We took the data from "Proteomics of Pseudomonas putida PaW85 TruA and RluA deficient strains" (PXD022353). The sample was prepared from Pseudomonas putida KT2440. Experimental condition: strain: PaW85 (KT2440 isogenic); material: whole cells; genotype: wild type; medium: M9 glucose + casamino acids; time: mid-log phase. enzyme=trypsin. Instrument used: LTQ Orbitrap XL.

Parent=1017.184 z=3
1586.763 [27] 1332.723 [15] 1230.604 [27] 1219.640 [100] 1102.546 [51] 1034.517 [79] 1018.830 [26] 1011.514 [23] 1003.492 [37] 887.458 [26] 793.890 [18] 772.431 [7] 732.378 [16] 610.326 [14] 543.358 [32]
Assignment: MSESIRADLVQQLDMLGKFDNDALLAR (confidence 90%)
Theoretical neutral mass: 3048.5372 Da; Explained intensity: 95%; Backbone bonds with an ion: 10 of 26; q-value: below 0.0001; Protein: Acetyl-coenzyme A carboxylase carboxyl transferase subunit alpha (accA, Q88MG4); Taxon: Pseudomonas putida; Order taken from the database: M1-L9, Q12-D14, G17-K18, N21-D22, A23-R27
Annotation: 543.358 -> y5, 610.326 -> y11++, 732.378 -> y13++, 772.431 -> y7, 793.890 -> b14++, 887.458 -> y8, 1003.492 -> b9, 1011.514 -> precursor-NH3+++, 1034.517 -> y9, 1102.546 -> b10, 1219.640 -> y11, 1230.604 -> b11, 1332.723 -> y12, 1586.763 -> b14